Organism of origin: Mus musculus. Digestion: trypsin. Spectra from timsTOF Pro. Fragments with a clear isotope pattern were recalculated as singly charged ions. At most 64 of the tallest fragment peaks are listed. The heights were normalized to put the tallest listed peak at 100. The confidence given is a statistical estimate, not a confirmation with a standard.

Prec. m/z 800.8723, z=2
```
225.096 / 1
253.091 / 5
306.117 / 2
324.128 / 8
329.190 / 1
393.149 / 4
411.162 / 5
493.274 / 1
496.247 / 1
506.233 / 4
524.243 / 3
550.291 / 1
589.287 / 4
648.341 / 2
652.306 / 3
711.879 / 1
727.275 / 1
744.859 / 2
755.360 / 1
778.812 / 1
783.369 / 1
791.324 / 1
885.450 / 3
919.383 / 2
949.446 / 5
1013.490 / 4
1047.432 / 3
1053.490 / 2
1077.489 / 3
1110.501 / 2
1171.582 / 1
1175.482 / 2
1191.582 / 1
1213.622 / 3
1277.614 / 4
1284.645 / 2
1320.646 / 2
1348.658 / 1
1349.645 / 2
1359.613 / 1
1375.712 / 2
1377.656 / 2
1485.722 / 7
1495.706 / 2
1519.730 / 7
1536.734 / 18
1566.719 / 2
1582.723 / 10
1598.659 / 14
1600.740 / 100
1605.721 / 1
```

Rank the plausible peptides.
DHASIQM(ox)NVAEVDR (99%)

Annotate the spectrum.
1600.740 precursor, 324.128 b3, 1485.722 y13, 949.446 y8, 253.091 b2, 411.162 b4, 1277.614 y11, 506.233 b5-H2O, 589.287 y5, 393.149 b4-H2O, 1077.489 y9, 652.306 b6, 1213.622 y11-CH4SO, 524.243 b5, 306.117 b3-H2O, 1284.645 y12-CH4SO, 1348.658 y12, 496.247 a5, 225.096 a2

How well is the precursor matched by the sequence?
Theoretical m/z 800.8728; mass error -0.7 ppm.

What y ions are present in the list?
y5, y8, y9, y11, y12 and y13.